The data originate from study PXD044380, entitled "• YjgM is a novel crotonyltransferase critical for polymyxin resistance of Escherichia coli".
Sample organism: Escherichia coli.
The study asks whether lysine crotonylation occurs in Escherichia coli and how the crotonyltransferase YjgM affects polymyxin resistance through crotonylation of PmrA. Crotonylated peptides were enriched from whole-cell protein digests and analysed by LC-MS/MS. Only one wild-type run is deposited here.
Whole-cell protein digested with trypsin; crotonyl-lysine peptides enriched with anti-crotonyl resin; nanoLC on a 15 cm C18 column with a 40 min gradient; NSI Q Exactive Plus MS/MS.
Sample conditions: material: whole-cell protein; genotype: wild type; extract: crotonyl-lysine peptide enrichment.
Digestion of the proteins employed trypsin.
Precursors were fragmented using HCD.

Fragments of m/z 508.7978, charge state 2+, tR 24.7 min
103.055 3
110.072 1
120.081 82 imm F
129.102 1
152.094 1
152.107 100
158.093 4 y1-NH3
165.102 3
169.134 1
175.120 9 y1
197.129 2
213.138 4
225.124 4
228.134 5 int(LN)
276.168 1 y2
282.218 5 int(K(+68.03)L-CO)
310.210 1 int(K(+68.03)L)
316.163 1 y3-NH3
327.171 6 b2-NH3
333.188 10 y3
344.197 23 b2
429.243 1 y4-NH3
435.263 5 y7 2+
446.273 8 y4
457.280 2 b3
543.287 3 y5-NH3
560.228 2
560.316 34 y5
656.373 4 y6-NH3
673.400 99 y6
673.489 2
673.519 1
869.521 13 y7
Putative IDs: {"FK(+68.03)LNLGTR": "almost certain, 99%"}
Modifications: crotonylation on K2
Formula: C47H77N13O12
Calculated mass: 1015.5815 Da
Bond coverage: 7 of 7
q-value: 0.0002
Taxon: Escherichia coli
Observed mass: 1015.581 Da
Order not shown by the fragments: none